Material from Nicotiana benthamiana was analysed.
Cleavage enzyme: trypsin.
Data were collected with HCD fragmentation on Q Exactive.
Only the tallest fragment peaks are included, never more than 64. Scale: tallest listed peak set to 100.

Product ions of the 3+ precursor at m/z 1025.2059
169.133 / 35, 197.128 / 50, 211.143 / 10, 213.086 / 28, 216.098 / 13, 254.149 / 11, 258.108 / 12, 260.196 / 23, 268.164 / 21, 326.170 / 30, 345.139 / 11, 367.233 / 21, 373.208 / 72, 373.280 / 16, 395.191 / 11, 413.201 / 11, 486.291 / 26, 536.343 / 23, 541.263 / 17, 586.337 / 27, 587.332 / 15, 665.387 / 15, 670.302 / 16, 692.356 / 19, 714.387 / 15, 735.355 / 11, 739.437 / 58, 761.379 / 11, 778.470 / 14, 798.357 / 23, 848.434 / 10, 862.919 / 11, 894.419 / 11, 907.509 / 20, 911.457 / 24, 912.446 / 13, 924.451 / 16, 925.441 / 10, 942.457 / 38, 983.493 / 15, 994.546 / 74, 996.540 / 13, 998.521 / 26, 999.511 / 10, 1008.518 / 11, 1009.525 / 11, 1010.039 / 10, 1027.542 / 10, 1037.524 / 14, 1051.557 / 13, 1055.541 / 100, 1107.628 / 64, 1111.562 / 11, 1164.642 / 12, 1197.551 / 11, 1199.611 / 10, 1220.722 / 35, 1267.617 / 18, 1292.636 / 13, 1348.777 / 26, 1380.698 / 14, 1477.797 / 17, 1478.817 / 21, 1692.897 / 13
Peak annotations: 260.196 y_2, 373.280 y_3, 536.343 y_4, 665.387 y_5, 778.470 y_6, 907.509 y_7, 994.546 y_8, 1107.628 y_9, 1220.722 y_10, 1348.777 y_11, 1477.797 y_12, 1010.039 y_17^2+, 692.356 b_5, 942.457 b_7, 1055.541 b_8, 1267.617 b_10, 1380.698 b_11, 761.379 b_6-H2O, 924.451 b_7-H2O, 925.441 b_7-NH3, 1037.524 b_8-H2O, 1027.542 a_8, 211.143 internal LP, 213.086 internal PD, 258.108 internal EQ, 326.170 internal LPD, 413.201 internal PDLS
Leading candidate: (+57.02)-KYETLSYLPDLSEEQLLSEIEYLLK, 35% or K(+57.02)YETLSYLPDLSEEQLLSEIEYLLK, 25% or KYE(+57.02)TLSYLPDLSEEQLLSEIEYLLK, 5% or something unlisted, 35%
The site of the modification is ambiguous.